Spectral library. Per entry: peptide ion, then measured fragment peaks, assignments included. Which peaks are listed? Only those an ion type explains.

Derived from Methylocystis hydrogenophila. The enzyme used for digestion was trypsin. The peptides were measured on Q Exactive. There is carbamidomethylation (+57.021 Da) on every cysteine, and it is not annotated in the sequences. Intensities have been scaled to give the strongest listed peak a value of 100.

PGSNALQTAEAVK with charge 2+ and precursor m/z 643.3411
<peaks>
[101.07, 21%] = imm(Q)
[102.06, 18%] = imm(E)
[127.09, 18%] = a2
[129.10, 84%] = y1-H2O
[130.09, 64%] = y1-NH3
[147.11, 100%] = y1
[155.08, 69%] = b2
[242.11, 29%] = b3
[242.15, 15%] = int(LQ)
[246.18, 32%] = y2
[317.22, 36%] = y3
[339.13, 21%] = b4-NH3
[356.16, 27%] = b4
[399.20, 17%] = a5
[410.17, 36%] = b5-NH3
[427.19, 52%] = b5
[446.26, 12%] = y4
[512.28, 18%] = a6
[517.30, 19%] = y5
[523.25, 15%] = b6-NH3
[540.28, 31%] = b6
[618.35, 57%] = y6
[634.34, 58%] = precursor-H2O^2
[668.34, 20%] = b7
[729.38, 26%] = y7-NH3
[746.41, 66%] = y7
[859.49, 76%] = y8
[930.53, 45%] = y9
[969.46, 24%] = b10
[1023.46, 12%] = b11-NH3
[1040.50, 38%] = b11
[1044.57, 25%] = y10
[1131.60, 31%] = y11
[1188.62, 61%] = y12
</peaks>
ID confidence: very high

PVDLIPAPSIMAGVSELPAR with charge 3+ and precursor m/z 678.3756
<peaks>
[167.08, 11%] = int(PS-H2O)
[169.10, 9%] = int(PA)
[169.13, 13%] = a2
[175.12, 15%] = y1
[185.09, 8%] = int(PS)
[197.13, 8%] = b2
[199.18, 10%] = int(LI-CO)
[201.12, 9%] = int(SI)
[217.08, 8%] = int(SE)
[227.18, 11%] = int(LI)
[312.16, 25%] = b3
[326.18, 12%] = y3-NH3
[343.21, 42%] = y3
[425.24, 42%] = b4
[456.29, 36%] = y4
[510.33, 13%] = a5
[538.32, 42%] = b5
[585.34, 29%] = y5
[672.37, 90%] = y6
[706.41, 34%] = b7
[771.44, 23%] = y7
[828.46, 100%] = y8
[872.49, 35%] = b9-H2O
[890.50, 17%] = b9
[899.49, 66%] = y9
[1003.58, 26%] = b10
[1030.53, 38%] = y10
[1134.62, 5%] = b11
[1262.68, 10%] = b13
</peaks>
ID confidence: very high